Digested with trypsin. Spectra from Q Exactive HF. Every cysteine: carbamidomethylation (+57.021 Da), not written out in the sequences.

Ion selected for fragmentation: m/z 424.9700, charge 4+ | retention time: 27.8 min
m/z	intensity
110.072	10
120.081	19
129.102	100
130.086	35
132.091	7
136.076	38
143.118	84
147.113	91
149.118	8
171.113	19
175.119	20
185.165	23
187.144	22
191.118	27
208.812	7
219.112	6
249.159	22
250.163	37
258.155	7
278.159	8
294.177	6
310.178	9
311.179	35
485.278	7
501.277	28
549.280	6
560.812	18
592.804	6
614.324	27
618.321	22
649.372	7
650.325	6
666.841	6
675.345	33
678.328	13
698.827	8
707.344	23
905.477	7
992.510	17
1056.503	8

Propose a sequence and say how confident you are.
1. AVINDKSYKENIM(ox)R: 90%

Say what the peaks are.
175.119 y1 | 549.280 y4 | 678.328 y5 | 1056.503 y8 | 592.804 y9++ | 650.325 y10++ | 707.344 y11++ | 171.113 b2 | 258.155 y2-CH4SO | 614.324 y5-CH4SO | 905.477 y7-CH4SO | 992.510 y8-CH4SO | 560.812 y9-CH4SO++ | 618.321 y10-CH4SO++ | 675.345 y11-CH4SO++ | 698.827 y11-NH3++ | 501.277 b9-H2O++ | 143.118 a2 | 136.076 imm(Y)

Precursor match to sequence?
Calculated m/z: 424.9726; error: -6.2 ppm.

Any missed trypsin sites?
Yes: after K6 and K9 (2 in all).

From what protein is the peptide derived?
UDP-glucuronosyltransferase 1A7 (UGT1A7, Q9HAW7), residues 426 to 439; number of other genes with the same peptide: 8.

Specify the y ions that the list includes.
y1, y4, y5, y8, y9, y10 and y11.